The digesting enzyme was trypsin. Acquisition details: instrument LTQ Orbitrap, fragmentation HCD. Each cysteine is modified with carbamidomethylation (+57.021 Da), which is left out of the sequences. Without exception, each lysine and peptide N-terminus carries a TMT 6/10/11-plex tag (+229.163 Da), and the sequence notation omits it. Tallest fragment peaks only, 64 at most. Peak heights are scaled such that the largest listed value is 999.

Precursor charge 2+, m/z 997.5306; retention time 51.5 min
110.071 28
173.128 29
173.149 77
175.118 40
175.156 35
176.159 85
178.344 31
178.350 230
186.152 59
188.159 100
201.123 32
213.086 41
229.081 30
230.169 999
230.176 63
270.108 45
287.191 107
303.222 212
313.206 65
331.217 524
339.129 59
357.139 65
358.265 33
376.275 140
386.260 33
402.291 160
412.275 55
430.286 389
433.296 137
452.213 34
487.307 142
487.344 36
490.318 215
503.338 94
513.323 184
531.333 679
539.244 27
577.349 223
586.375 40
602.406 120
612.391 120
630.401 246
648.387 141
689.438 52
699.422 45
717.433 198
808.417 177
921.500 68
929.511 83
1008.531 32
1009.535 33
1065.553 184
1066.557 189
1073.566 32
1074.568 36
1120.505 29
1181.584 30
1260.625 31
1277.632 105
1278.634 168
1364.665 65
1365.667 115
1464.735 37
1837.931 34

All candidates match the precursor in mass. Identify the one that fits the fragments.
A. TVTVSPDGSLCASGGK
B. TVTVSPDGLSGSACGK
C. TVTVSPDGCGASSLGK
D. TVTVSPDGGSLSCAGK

Candidate A, TVTVSPDGSLCASGGK.

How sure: 0.99
Annotation:
- y(1), 376.275
- y(2), 433.296
- y(3), 490.318
- y(4), 577.349
- y(5), 648.387
- y(6), 808.417
- y(7), 921.500
- y(8), 1008.531
- y(9), 1065.553
- y(11), 1277.632
- y(12), 1364.665
- b(1), 331.217
- b(2), 430.286
- b(3), 531.333
- b(4), 630.401
- b(5), 717.433
- b(7), 929.511
- b(9), 1073.566
- y(1)-H2O, 358.265
- b(2)-H2O, 412.275
- b(3)-H2O, 513.323
- b(4)-H2O, 612.391
- b(5)-H2O, 699.422
- a(1), 303.222
- a(2), 402.291
- a(3), 503.338
- a(4), 602.406
- a(5), 689.438
- int(VT-CO), 173.128
- int(VT), 201.123
- int(PD), 213.086
- int(PDG), 270.108
- int(SPDG), 357.139
- tag ion, 230.169
- y(8) M+1, 1009.535
- y(9) M+1, 1066.557
- b(9) M+1, 1074.568